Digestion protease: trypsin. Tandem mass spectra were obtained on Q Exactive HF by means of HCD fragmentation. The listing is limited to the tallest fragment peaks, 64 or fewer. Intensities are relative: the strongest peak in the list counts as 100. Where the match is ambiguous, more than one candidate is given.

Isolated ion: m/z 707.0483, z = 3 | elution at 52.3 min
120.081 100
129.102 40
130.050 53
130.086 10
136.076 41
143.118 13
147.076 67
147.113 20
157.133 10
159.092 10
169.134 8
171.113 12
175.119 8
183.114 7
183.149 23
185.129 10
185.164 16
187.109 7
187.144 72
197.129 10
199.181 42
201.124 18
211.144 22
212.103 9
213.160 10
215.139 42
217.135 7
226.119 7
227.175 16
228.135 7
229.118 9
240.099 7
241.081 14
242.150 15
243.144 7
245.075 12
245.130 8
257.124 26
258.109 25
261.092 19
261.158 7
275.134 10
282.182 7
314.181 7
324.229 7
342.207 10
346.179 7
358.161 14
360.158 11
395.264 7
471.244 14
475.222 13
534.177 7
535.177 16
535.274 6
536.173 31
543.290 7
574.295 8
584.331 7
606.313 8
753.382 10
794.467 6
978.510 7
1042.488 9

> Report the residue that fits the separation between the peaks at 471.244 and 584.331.
Observed difference: 113.087. Matching residue: leucine or isoleucine (L/I). Residue mass: 113.084.

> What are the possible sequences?
LIDEIPIIAVAAM(+15.99)FAEGTTK
Estimated confidence: 99%

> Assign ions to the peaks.
m/z 120.081: imm. F
m/z 199.181: a2
m/z 129.102: y1-H2O
m/z 258.109: AEG internal
m/z 147.113: y1
m/z 227.175: b2
m/z 242.150: AVA internal
m/z 358.161: IDE internal
m/z 471.244: b4
m/z 753.382: y7
m/z 342.207: b3
m/z 130.086: y1-NH3
m/z 1042.488: y10
m/z 606.313: y6
m/z 395.264: PIIA internal
m/z 240.099: AEG-H2O internal
m/z 324.229: IPI internal
m/z 584.331: b5
m/z 794.467: b7
m/z 535.274: y5

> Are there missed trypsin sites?
No.

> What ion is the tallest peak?
The m/z 120.081 peak is imm. F, meaning the immonium ion of phenylalanine.

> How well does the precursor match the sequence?
Referenced to the computed m/z of 707.0500, the error is -2.4 ppm.

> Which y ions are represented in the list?
y1, y5, y6, y7 and y10.